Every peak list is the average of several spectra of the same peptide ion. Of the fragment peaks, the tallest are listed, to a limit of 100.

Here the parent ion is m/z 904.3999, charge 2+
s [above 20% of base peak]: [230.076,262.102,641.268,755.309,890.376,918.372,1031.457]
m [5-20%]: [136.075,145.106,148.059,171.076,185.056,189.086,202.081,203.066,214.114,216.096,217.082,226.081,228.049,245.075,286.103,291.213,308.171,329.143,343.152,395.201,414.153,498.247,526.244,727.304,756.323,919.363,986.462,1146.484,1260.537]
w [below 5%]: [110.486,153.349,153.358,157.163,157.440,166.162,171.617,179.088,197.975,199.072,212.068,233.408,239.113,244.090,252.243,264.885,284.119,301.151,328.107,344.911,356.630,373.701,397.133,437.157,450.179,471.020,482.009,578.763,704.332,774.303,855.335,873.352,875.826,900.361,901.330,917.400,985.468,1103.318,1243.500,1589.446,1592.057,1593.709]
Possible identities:
  (itraq4)-YSMDNYINNVSTNE (prob. 99%)
Mods: an iTRAQ 4-plex tag on the N-terminus
Theoretical neutral mass: 1806.7852 Da
Peak assignments: immonium Y (136.075), whole tag (145.106), y1 (148.059), int(ST-H2O) (171.076), int(ST) (189.086), int(DN-CO) (202.081), int(NV) (214.114), int(TN) (216.096), int(DN) (230.076), y2-H2O (244.090), y2-NH3 (245.075), y2 (262.102), int(NVS) (301.151), b1 (308.171), b2 (395.201), y4 (450.179), a3 (498.247), b3 (526.244), b4 (641.268), b5 (755.309), b5 M+1 (756.323), a6 (890.376), b6-H2O (900.361), b6 (918.372), b6 M+1 (919.363), b7 (1031.457)

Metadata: This sample is of Plasmodium falciparum origin. The experiment used HCD for fragmentation.